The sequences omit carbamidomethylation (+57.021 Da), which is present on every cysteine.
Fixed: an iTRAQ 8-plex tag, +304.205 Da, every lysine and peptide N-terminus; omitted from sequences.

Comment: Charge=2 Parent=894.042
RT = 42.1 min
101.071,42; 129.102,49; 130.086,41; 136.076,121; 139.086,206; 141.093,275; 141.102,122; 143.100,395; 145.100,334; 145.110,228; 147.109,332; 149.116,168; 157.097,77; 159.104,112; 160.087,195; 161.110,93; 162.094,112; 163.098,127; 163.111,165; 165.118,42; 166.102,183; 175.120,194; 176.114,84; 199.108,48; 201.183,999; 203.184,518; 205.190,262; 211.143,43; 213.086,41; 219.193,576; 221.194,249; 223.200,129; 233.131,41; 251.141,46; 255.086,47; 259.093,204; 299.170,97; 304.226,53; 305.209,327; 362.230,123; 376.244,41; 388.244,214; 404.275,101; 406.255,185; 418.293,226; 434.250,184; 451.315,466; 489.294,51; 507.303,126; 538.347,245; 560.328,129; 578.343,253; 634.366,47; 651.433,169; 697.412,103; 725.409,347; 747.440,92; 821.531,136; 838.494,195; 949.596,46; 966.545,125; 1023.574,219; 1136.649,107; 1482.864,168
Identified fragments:
ion	m/z
y1	451.315
b4	725.409
cleaved tag	305.209
b3	578.343
y2	538.347
b7	1023.574
b5	838.494
b1	406.255
y3	651.433
y5	821.531
b3-H2O	560.328
b2	507.303
b6	966.545
b8	1136.649
a4	697.412
internal-LQG	299.170
b2-H2O	489.294
y6	949.596
immonium Q	101.071
Assignment: TTAFLQGILSK - 0.99
Mods: only the fixed ones | Calculated monoisotopic mass: 1786.0814 Da | Share of listed intensity explained: 29% | Backbone bonds with an ion: 10 of 10 | From protein: Putative N-acetylmannosamine-6-phosphate 2-epimerase (nanE, B0JUS7) | Order not fixed by the main ion series: none

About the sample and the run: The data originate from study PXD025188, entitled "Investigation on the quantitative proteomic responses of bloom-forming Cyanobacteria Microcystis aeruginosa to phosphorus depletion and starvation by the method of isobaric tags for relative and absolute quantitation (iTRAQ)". The sample comes from Microcystis aeruginosa. Cells ground in liquid nitrogen, TCA/acetone precipitation, SDT lysis, FASP trypsin digestion, 8-plex iTRAQ labelling, pooled, SCX fractionation into 15 fractions, C18 nanoLC-MS/MS (60 min) on Q Exactive, positive mode, top-10 HCD. Sample details: strain: FACHB-905; material: cells; medium: BG-11 with varied phosphorus; time: 7 days; mixed conditions: phosphorus 5.4 mg/L (2 replicates), 0.054 mg/L (3 replicates), 0 mg/L (3 replicates); fraction: SCX fraction 6. The proteins underwent trypsin digestion. Note that the data were acquired on Q Exactive HF with HCD fragmentation.